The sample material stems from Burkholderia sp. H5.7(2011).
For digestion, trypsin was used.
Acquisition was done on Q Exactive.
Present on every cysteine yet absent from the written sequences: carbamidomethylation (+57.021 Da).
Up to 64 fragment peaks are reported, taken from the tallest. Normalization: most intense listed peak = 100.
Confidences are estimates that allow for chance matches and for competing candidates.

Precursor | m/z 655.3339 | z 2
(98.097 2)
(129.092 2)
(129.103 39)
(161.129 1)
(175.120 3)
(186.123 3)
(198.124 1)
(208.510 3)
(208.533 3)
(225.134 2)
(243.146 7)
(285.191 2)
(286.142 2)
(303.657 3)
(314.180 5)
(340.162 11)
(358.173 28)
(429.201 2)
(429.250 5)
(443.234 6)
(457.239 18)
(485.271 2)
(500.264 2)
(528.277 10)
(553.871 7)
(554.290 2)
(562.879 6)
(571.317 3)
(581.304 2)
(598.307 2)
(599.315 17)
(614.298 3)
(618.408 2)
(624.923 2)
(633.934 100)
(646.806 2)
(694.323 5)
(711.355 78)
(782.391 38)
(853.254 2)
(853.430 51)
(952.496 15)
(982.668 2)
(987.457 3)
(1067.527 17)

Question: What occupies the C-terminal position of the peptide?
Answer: Arginine, written R.

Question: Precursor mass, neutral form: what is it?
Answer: Subtract 1.00728 from the m/z and multiply the result by 2: 1308.653 Da.

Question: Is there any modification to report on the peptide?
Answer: No, nothing to report.

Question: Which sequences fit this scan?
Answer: GGKDVAAPGNPNGR [99%]

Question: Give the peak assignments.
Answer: 175.120 (y1) | 186.123 (int GK) | 225.134 (b3-H2O) | 243.146 (b3) | 286.142 (int DVA) | 340.162 (b4-H2O) | 358.173 (b4) | 443.234 (y4) | 457.239 (b5) | 528.277 (b6) | 571.317 (a7) | 581.304 (b7-H2O) | 598.307 (y12++) | 599.315 (b7) | 614.298 (y6) | 694.323 (y7-NH3) | 711.355 (y7) | 782.391 (y8) | 853.430 (y9) | 952.496 (y10) | 1067.527 (y11)